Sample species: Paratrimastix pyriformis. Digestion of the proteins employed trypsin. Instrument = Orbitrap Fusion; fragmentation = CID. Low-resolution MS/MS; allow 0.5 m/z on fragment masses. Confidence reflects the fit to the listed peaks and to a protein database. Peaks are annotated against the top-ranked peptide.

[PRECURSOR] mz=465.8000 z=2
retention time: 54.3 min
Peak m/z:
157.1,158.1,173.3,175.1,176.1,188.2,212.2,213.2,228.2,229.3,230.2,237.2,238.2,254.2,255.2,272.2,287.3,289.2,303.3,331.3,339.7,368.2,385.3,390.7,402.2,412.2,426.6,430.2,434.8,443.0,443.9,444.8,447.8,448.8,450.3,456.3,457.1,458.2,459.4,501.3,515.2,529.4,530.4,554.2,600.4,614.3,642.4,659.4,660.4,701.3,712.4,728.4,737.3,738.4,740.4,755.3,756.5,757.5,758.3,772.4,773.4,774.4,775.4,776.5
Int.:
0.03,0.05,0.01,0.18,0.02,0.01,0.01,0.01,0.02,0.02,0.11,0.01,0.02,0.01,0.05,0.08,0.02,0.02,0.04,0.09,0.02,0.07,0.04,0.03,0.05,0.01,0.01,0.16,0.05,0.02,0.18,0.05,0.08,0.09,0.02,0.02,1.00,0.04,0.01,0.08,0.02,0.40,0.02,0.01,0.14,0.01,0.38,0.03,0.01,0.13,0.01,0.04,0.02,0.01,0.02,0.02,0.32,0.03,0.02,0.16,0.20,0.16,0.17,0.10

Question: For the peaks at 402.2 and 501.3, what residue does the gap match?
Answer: Between the peaks lies a gap of 99.1, matching valine (V), for which the residue mass is 99.1.

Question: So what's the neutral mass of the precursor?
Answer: Subtract 1.00728 from the m/z and multiply the result by 2: 929.585 Da.

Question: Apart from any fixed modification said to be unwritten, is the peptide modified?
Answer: Yes, it has a TMT 6/10/11-plex tag on the N-terminus.

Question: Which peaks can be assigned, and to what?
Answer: 175.1 (y1), 430.2 (y4), 529.4 (y5), 402.2 (b2), 501.3 (b3), 756.5 (b6), 157.1 (y1-18), 158.1 (y1-17), 303.3 (a1), 331.3 (y3 or b1), 600.4 (y6 or b4), 457.1 (p-18^2), 530.4 (y5 isotope), 757.5 (b6 isotope)

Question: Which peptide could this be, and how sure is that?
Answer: [TMT6plex]-TAVVGVR, 0.90